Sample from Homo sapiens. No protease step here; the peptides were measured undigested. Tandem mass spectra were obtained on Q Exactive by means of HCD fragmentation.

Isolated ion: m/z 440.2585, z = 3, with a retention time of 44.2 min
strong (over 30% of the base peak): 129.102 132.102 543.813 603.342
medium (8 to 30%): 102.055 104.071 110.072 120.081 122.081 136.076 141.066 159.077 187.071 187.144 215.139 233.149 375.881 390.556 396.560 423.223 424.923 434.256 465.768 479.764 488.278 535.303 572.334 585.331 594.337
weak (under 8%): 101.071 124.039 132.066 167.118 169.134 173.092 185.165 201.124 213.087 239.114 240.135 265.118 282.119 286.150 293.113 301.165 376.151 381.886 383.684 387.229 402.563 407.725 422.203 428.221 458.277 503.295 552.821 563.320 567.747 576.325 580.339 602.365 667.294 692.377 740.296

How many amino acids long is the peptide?
The peptide has 11 residues.

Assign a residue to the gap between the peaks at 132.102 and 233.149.
The spacing comes out at 101.047. That corresponds to threonine (T), residue mass 101.048.

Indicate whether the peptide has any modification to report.
The answer is no.

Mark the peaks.
102.06 is imm(E), 120.08 is imm(F), 132.10 is y1, 215.14 is y2-18, 233.15 is y2, 286.15 is b2, 423.22 is b7(2+), 428.22 is b4, 434.26 is parent-18(3+), 479.76 is b8(2+), 535.30 is b9-17(2+), 543.81 is b9(2+), 585.33 is b10-18(2+), 594.34 is b10(2+)

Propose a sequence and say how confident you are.
REAAFRNIKTI (0.99)

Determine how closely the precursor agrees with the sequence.
The theoretical m/z is 440.2578, which gives an error of +1.5 ppm.

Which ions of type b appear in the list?
b2, b4, b7, b8, b9 and b10.

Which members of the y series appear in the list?
y1 and y2.

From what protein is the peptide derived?
Small ribosomal subunit protein uS7 (RPS5, P46782), residues 159 to 169.